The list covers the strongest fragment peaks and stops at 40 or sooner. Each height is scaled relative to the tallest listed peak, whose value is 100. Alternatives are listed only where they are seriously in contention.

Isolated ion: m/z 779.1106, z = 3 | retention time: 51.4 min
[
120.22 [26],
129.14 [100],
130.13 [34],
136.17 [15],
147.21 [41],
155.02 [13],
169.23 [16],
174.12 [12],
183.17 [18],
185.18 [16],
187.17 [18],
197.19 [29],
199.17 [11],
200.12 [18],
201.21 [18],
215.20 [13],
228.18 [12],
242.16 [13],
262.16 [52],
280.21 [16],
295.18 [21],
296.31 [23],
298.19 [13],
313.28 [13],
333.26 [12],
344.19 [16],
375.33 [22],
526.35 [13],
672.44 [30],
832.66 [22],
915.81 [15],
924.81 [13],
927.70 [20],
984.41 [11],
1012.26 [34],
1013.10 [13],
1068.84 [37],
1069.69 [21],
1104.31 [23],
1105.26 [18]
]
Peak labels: {"y1": 147.21, "y2": 262.16, "y3": 375.33, "y6": 672.44, "y18++": 1012.26, "y19++": 1068.84, "y20++": 1104.31, "b2": 200.12, "b3": 313.28, "b5++": 242.16, "b15++": 832.66, "b17++": 924.81, "y1-H2O": 129.14, "b2-NH3": 183.17, "b3-H2O": 295.18, "b3-NH3": 296.31, "b17-H2O++": 915.81, "imm(F)": 120.22}
Suggested sequence: KALGLFANVRPTFTFPSLLDK (firm)
Modified residues: none; Formula: C111H175N27O28; Intensity explained: 59%; Stretches of unproven order: G4-L5, F6-F15, P16-S17

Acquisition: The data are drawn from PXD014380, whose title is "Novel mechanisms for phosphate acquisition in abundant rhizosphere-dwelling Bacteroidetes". This sample is of Flavobacterium sp. 316 origin. Sample details: strain: DSM2064 (UW101); treatment: phosphate replete; dose: 1.4 mM KH2PO4; medium: Minimal A medium with glucose. Digested with trypsin. Acquisition was done on Orbitrap Fusion ETD. Fragments were measured at unit resolution, so match them within 0.5 m/z.